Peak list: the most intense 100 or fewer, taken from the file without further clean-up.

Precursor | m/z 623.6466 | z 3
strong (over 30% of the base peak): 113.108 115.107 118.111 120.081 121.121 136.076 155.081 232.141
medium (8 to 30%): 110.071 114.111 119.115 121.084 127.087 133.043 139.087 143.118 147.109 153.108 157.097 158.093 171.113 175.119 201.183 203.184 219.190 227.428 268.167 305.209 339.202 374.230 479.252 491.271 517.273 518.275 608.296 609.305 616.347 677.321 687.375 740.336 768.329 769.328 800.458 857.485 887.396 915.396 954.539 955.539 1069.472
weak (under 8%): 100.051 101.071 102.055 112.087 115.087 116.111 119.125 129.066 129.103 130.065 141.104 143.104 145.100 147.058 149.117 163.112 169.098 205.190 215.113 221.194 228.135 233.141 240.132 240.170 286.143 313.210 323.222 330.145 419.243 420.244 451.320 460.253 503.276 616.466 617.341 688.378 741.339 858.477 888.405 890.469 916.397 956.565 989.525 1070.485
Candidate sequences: {"(itraq8)-C(pam)EC(cam)FPGLAVGLDGR": "90%"}
Modified residues: an iTRAQ 8-plex tag on the N-terminus, propionamide on C1 and carbamidomethylation on C3
Elemental formula: C73[13C]7H129N22[15N]O24S2
Monoisotopic mass: 1867.9227 Da
Error: -2.6 ppm
Intensity explained: 55%
Backbone bonds with an ion: 12 of 13
Peak identities:
m/z 102.055: imm. E
m/z 112.087: imm. R-NH3
m/z 113.108: reporter
m/z 114.111: reporter
m/z 115.107: reporter
m/z 116.111: reporter
m/z 118.111: reporter
m/z 119.115: reporter
m/z 121.121: reporter
m/z 133.043: imm. C(cam)
m/z 158.093: y1-NH3
m/z 175.119: y1
m/z 215.113: y2-NH3
m/z 228.135: int(AVG)
m/z 232.141: y2
m/z 233.141: y2 iso1
m/z 268.167: int(PGL)
m/z 330.145: y3-NH3
m/z 339.202: int(PGLA)
m/z 420.244: y9-H2O++
m/z 460.253: y4
m/z 479.252: b1
m/z 517.273: y5
m/z 518.275: y5 iso1
m/z 608.296: b2
m/z 609.305: b2 iso1
m/z 616.347: y6
m/z 687.375: y7
m/z 688.378: y7 iso1
m/z 740.336: a3
m/z 741.339: a3 iso1
m/z 768.329: b3
m/z 769.328: b3 iso1
m/z 800.458: y8
m/z 857.485: y9
m/z 915.396: b4
m/z 916.397: b4 iso1
m/z 954.539: y10
m/z 955.539: y10 iso1
m/z 1069.472: b6
m/z 1070.485: b6 iso1

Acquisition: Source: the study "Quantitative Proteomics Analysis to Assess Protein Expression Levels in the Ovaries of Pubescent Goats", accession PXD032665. The sample derives from Capra hircus. The sample: strain: Anhui white goat; material: ovary; itraq mix: prepubertal and pubertal ovaries. The protease used was trypsin. Acquisition was done on Q Exactive HF.